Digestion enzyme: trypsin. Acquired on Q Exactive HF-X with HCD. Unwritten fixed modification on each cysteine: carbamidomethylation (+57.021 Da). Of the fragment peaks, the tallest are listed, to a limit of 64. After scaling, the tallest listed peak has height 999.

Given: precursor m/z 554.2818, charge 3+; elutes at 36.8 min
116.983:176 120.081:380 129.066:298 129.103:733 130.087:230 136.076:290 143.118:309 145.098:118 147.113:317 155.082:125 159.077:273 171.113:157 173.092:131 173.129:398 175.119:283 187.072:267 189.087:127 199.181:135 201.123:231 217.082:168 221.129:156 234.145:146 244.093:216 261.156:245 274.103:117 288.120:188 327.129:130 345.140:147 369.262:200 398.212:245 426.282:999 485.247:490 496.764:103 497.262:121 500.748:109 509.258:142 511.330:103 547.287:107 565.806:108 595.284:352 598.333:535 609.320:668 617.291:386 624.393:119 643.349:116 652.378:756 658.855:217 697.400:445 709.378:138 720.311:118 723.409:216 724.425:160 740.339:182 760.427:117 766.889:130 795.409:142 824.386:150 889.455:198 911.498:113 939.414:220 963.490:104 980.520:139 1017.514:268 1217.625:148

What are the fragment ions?
147.113 [y1], 234.145 [y2], 889.455 [y7], 1017.514 [y8], 509.258 [y8^2], 565.806 [y9^2], 1217.625 [y10], 609.320 [y10^2], 658.855 [y11^2], 709.378 [y12^2], 766.889 [y13^2], 795.409 [y14^2], 129.066 [b2], 244.093 [b3], 345.140 [b4], 129.103 [y1-H2O], 130.087 [y1-NH3], 500.748 [y8-NH3^2], 327.129 [b4-H2O], 274.103 [internal GDT]

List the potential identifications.
- AGDTVSIQECRPLSK (99%)

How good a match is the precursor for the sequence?
-0.9 ppm, based on a calculated m/z of 554.2823.